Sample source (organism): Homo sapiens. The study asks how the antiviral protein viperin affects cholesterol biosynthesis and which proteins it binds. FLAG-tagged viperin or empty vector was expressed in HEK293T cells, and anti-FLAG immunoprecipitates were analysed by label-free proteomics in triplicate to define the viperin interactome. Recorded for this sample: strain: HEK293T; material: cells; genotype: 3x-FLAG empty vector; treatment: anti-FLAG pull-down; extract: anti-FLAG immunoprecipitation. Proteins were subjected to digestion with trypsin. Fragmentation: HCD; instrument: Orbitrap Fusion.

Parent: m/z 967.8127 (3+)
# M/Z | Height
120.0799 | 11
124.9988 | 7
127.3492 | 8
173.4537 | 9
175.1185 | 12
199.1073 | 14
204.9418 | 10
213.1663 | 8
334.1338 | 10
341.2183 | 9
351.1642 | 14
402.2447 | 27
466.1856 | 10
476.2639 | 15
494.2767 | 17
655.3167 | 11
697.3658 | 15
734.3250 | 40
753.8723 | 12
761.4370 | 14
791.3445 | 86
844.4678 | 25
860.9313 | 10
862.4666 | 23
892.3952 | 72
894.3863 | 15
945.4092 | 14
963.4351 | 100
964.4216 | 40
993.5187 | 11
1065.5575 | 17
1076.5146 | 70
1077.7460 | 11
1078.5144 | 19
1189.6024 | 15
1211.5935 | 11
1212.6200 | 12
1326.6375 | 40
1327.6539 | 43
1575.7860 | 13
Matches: {"AIHTAPVATMAFDPTSTLLATGGC[Carbamidomethyl]DGAVR": "very likely"}
Formula: C124H201N35O41S2
Calculated monoisotopic mass: 2900.4161 Da
Mass error: +0.1 ppm
Intensity explained: 69%
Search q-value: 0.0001
From protein: Transducin beta-like protein 3 (TBL3, Q12788)
Residues: 106-134
Observed mass: 2900.416 Da
Identified fragments: 963.4351 is y10; 791.3445 is y8; 892.3952 is y9; 1076.5146 is y11; 1326.6375 is b13; 734.3250 is y7; 402.2447 is y4; 844.4678 is b9-H2O; 862.4666 is b9; 494.2767 is b5; 476.2639 is b5-H2O; 1189.6024 is y12; 199.1073 is PT internal; 945.4092 is y10-H2O; 761.4370 is b8; 1575.7860 is y16; 175.1185 is y1; 753.8723 is b15-H2O 2+; 120.0799 is imm. F; 993.5187 is b10